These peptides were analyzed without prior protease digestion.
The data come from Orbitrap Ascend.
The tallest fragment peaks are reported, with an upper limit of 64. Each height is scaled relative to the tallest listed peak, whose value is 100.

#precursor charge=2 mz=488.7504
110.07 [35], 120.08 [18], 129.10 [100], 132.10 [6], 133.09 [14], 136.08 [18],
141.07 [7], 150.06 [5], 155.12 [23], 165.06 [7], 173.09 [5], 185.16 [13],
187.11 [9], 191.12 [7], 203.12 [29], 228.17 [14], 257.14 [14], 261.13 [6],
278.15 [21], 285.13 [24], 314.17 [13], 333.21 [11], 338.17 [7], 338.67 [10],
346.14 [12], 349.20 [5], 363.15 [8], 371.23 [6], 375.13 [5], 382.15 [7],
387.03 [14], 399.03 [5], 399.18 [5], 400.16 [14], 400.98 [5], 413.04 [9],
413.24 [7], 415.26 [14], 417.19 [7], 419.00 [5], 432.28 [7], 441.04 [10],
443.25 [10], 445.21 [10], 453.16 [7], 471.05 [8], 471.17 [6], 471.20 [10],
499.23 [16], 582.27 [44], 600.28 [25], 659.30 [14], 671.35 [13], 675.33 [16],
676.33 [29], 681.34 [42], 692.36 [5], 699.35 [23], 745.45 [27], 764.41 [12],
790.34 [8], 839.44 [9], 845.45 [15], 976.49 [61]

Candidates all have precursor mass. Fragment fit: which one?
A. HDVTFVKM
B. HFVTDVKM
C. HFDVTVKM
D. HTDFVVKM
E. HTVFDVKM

Answer C: HFDVTVKM. Matching b and y ions: 5 for A, 7 for B, 9 for C, 5 for D and 5 for E.

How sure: near certain
Ions assigned:
- precursor, 976.49
- b5-18, 582.27
- b6-18, 681.34
- H immonium, 110.07
- b5, 600.28
- b2, 285.13
- b6, 699.35
- y2, 278.15
- F immonium, 120.08
- b4, 499.23
- b3, 400.16
- a2, 257.14
- a6, 671.35
- y7, 839.44
- b3-18, 382.15
- y2-17, 261.13
- y6, 692.36
- y1, 150.06